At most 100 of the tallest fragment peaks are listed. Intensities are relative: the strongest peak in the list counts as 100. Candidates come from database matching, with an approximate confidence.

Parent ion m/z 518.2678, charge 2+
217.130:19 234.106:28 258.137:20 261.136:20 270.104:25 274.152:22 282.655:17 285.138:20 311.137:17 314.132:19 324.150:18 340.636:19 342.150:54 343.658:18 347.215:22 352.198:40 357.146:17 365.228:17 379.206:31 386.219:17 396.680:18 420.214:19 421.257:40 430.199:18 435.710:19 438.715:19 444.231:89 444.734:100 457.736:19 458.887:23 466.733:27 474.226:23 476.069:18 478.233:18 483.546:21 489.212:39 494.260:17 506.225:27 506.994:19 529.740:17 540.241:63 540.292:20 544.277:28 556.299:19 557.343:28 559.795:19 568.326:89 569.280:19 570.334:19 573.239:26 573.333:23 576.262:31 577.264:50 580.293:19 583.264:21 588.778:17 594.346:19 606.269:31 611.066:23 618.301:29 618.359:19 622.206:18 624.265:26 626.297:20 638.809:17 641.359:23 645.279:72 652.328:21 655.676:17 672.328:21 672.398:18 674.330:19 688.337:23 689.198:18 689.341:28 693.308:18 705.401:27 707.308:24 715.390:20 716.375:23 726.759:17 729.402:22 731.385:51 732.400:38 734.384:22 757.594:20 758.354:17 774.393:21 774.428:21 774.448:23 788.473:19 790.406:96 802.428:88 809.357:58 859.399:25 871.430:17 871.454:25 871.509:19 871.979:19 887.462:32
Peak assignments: [(568.326, "b5"), (802.428, "b7"), (809.357, "y7"), (731.385, "b6"), (421.257, "b4"), (234.106, "y2"), (871.454, "b8-H2O"), (774.428, "a7")]
Possible identities:
  IIGHFYASQ (possible)
Precursor neutral mass: 1034.521 Da

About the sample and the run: The sample was obtained from Homo sapiens. Experimental condition: strain: FreeStyle 293-F; material: cells; treatment: biotinylated GCGR antagonist; dose: 1 µM; time: 10 min. Proteolysis: trypsin.